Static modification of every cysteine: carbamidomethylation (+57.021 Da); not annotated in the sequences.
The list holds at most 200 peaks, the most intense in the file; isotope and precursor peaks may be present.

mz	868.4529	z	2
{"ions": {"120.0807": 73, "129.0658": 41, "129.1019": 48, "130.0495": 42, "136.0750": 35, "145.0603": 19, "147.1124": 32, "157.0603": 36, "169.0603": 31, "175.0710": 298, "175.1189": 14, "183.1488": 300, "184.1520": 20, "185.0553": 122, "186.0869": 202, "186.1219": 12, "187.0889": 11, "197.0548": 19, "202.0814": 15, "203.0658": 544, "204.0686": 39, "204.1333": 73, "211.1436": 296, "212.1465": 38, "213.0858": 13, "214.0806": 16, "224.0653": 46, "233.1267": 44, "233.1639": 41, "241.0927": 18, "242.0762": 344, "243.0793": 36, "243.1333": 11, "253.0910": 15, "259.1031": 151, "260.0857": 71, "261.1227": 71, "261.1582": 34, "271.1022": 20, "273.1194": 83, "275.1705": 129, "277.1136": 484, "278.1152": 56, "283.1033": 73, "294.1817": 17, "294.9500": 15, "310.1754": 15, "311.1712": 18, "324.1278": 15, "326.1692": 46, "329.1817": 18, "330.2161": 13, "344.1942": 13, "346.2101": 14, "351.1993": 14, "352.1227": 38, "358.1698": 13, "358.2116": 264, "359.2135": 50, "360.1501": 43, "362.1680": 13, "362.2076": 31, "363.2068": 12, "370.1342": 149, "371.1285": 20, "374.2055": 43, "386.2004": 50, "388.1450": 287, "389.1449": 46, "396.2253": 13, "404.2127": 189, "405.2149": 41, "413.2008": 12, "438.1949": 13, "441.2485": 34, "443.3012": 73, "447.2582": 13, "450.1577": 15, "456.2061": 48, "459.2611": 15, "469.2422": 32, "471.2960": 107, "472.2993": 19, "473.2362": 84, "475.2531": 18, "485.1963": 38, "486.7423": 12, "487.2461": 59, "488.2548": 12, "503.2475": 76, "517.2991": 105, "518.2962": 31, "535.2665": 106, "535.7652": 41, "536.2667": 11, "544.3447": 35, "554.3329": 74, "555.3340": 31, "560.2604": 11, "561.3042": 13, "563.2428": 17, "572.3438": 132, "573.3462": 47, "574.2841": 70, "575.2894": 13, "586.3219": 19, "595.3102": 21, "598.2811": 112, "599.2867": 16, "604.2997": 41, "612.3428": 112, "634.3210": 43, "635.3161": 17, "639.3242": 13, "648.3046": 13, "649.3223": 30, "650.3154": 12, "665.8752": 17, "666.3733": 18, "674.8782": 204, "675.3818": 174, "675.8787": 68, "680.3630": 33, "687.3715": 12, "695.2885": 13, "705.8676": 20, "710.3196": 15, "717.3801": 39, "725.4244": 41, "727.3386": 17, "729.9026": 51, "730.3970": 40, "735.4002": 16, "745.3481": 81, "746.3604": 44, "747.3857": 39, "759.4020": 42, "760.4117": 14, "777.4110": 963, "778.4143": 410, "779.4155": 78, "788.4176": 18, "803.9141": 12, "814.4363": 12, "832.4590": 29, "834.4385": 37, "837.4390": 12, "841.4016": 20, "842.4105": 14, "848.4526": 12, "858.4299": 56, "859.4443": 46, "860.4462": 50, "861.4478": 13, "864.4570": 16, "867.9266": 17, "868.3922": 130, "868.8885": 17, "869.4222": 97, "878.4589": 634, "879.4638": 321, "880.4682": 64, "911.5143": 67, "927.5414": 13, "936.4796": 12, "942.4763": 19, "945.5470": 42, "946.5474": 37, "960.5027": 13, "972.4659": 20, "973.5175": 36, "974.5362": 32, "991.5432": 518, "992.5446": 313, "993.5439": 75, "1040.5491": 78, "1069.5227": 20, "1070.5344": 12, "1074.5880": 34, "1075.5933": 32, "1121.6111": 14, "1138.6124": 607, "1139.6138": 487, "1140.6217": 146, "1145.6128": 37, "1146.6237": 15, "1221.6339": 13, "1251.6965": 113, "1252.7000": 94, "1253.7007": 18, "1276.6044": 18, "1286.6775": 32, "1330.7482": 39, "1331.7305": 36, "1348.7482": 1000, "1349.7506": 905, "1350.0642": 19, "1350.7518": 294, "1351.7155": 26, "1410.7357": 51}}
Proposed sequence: DSGQPLFLTPYIEAGK
Confidence in the match: 90%
Next best: none
Mods: none; Theoretical neutral mass: 1734.8829 Da; Error: +4.8 ppm; Bonds covered: 14 of 15; Source protein: Probable serine carboxypeptidase CPVL (CPVL, Q9H3G5); Measured neutral mass: 1734.891 Da; Residues the ladder does not order: D1-S2
Peak labels: 120.08 is imm F | 129.07 is int(AG) | 129.10 is y1-H2O | 136.08 is imm Y | 145.06 is int(SG) | 147.11 is y1 | 175.07 is a2 | 183.15 is int(PL-CO) | 184.15 is int(PL-CO) isotope | 185.06 is b2-H2O | 186.09 is int(GQ) | 186.12 is y2-H2O | 187.09 is int(GQ) isotope | 203.07 is b2 | 204.07 is b2 isotope | 204.13 is y2 | 211.14 is int(PL) | 212.15 is int(PL) isotope | 233.13 is int(PY-CO) | 233.16 is int(LF-CO) | 242.08 is b3-H2O | 243.08 is b3-H2O isotope | 243.13 is int(IE) | 260.09 is b3 | 261.12 is int(PY) | 261.16 is int(LF) | 273.12 is int(SGQ) | 275.17 is y3 | 344.19 is int(FLT-H2O) | 358.21 is int(PLF) | 359.21 is int(PLF) isotope | 360.15 is a4 | 362.17 is int(TPY) | 362.21 is int(FLT) | 370.13 is b4-H2O | 374.21 is int(PYI) | 386.20 is y4-H2O | 388.15 is b4 | 389.14 is b4 isotope | 396.23 is int(GQPL) | 404.21 is y4 | 405.21 is y4 isotope | 459.26 is int(FLTP) | 471.30 is int(PLFL) | 472.30 is int(PLFL) isotope | 475.25 is int(LTPY) | 485.20 is b5 | 503.25 is int(PYIE) | 517.30 is y5 | 572.34 is int(PLFLT) | 573.35 is int(PLFLT) isotope | 574.28 is int(PYIEA) | 575.29 is int(PYIEA) isotope | 598.28 is b6 | 599.29 is b6 isotope | 665.88 is y12-H2O++ | 666.37 is y12-H2O++ isotope | 674.88 is y12++ | 675.38 is y12++ isotope | 675.88 is y12++ 2nd isotope | 680.36 is y6 | 727.34 is b7-H2O | 729.90 is y13-H2O++ | 745.35 is b7 | 759.40 is y7-H2O | 760.41 is y7-H2O isotope | 777.41 is y7 | 778.41 is y7 isotope | 779.42 is y7 2nd isotope | 841.40 is b8-NH3 | 842.41 is b8-NH3 isotope | 858.43 is b8 | 859.44 is precursor-H2O++ | 860.45 is y8-H2O | 861.45 is y8-H2O isotope | 878.46 is y8 | 879.46 is y8 isotope | 880.47 is y8 2nd isotope | 991.54 is y9 | 992.54 is y9 isotope | 993.54 is y9 2nd isotope | 1138.61 is y10 | 1139.61 is y10 isotope | 1140.62 is y10 2nd isotope | 1251.70 is y11 | 1252.70 is y11 isotope | 1253.70 is y11 2nd isotope | 1330.75 is y12-H2O | 1331.73 is y12-NH3 | 1348.75 is y12 | 1349.75 is y12 isotope | 1350.75 is y12 2nd isotope

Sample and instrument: The sample comes from Homo sapiens. MS/MS fragmentation: HCD.